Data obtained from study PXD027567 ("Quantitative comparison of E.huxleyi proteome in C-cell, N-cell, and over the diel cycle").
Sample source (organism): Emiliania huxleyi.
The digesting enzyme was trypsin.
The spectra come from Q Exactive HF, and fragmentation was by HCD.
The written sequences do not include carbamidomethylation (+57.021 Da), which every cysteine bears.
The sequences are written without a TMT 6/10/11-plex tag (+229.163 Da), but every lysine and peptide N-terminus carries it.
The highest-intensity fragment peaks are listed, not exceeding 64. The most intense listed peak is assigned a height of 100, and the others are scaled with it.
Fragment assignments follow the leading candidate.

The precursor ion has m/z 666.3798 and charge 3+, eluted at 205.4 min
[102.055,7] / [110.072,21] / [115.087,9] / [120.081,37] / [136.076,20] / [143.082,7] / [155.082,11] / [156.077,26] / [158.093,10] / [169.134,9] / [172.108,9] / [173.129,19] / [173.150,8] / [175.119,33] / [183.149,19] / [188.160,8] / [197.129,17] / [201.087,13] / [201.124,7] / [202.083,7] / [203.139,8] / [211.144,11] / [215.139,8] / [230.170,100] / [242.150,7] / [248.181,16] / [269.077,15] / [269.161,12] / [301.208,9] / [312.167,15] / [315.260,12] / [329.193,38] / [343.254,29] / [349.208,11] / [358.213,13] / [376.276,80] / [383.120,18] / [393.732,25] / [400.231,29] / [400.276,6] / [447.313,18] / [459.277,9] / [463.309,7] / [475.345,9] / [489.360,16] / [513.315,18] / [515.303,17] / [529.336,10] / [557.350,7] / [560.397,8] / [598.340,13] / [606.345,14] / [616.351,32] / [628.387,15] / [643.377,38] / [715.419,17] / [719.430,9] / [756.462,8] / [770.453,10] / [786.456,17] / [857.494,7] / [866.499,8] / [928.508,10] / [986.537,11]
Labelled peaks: 175.119 (y1), 329.193 (y3), 400.231 (y4), 513.315 (y5), 770.453 (y8), 606.345 (y12^2), 301.208 (b1), 400.276 (b2), 515.303 (b3), 616.351 (b4), 715.419 (b5), 786.456 (b6), 857.494 (b7), 986.537 (b8), 158.093 (y1-17), 312.167 (y3-17), 598.340 (b4-18), 242.150 (internal VAA), 102.055 (immonium E), 230.170 (whole tag)
Suggested sequence: AVDTVAAELQGSLLAPGR
Certainty: confident
Not ruled out: none
Modifications: only the fixed ones
Mass error: +1.0 ppm
Bond coverage: 13 of 17
From protein: Uncharacterized protein (EMIHUDRAFT_103789, R1BTP5)
Stretches of unproven order: L9-Q10, G11-L13, P16-G17